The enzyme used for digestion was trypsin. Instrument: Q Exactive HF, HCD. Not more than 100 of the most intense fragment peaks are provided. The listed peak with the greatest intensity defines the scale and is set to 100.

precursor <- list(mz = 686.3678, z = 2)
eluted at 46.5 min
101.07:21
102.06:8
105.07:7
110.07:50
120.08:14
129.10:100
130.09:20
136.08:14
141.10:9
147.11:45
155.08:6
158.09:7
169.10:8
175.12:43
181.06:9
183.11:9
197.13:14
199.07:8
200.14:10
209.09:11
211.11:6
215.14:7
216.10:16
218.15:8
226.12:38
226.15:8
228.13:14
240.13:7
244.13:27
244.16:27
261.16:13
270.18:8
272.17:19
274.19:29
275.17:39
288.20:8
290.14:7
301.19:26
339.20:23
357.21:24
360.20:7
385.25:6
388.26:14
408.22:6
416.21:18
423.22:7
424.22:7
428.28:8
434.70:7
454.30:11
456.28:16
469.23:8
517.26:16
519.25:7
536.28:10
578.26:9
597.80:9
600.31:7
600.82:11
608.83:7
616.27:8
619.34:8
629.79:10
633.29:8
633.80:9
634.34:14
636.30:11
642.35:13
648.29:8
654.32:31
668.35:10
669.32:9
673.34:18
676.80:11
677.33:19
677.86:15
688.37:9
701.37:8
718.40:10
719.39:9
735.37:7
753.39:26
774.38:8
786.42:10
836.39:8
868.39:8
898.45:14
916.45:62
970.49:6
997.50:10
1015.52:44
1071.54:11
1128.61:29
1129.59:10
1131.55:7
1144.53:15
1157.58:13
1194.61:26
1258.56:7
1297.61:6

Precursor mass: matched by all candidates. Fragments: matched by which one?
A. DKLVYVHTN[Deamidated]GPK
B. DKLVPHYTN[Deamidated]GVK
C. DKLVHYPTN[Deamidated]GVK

A (DKLVYVHTN[Deamidated]GPK).

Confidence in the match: near certain, 99%
Ion assignments:
| m/z | ion |
|---|---|
| 110.07 | immonium H |
| 129.10 | y1-H2O |
| 130.09 | y1-NH3 |
| 136.08 | immonium Y |
| 147.11 | y1 |
| 155.08 | internal GP |
| 226.12 | b2-H2O |
| 226.15 | y2-H2O |
| 244.13 | b2 |
| 244.16 | y2 |
| 301.19 | y3 |
| 339.20 | b3-H2O |
| 357.21 | b3 |
| 416.21 | y4 |
| 456.28 | b4 |
| 517.26 | y5 |
| 536.28 | b9++ |
| 619.34 | b5 |
| 636.30 | y6-H2O |
| 654.32 | y6 |
| 677.86 | p-NH3++ |
| 718.40 | b6 |
| 735.37 | y7-H2O |
| 753.39 | y7 |
| 898.45 | y8-H2O |
| 916.45 | y8 |
| 997.50 | y9-H2O |
| 1015.52 | y9 |
| 1071.54 | b9 |
| 1128.61 | y10 |